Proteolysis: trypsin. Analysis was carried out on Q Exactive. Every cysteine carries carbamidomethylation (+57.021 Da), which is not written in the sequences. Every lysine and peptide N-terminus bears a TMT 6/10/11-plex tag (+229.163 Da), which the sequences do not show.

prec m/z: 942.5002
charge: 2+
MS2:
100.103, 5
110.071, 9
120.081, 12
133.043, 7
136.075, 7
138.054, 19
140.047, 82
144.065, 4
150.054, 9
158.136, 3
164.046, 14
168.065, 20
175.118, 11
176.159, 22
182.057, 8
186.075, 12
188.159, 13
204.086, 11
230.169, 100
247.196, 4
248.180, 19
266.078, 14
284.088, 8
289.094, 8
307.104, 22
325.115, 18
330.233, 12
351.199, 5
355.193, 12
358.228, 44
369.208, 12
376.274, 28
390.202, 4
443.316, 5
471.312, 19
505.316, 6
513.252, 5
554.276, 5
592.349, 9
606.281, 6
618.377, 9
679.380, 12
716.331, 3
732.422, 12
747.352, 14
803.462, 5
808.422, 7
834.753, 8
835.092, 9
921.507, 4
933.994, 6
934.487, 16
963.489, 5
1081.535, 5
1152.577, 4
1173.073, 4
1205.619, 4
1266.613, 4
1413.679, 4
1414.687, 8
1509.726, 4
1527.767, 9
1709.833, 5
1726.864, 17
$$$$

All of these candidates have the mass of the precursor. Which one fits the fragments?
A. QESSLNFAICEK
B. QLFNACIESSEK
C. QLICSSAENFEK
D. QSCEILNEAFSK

B (QLFNACIESSEK).

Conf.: near certain, 99%
Peak assignments: 120.08 Imm-F; 133.04 Imm-C(cam); 230.17 cleaved tag; 330.23 a1+; 358.23 b1+; 376.27 y1+; 443.32 a2+; 471.31 b2+; 505.32 y2+; 592.35 y3+; 618.38 b3+; 679.38 y4+; 732.42 b4+; 803.46 b5+; 808.42 y5+; 921.51 y6+; 963.49 b6+; 1081.54 y7+; 1152.58 y8+; 1205.62 b8+; 1266.61 y9+; 1413.68 y10+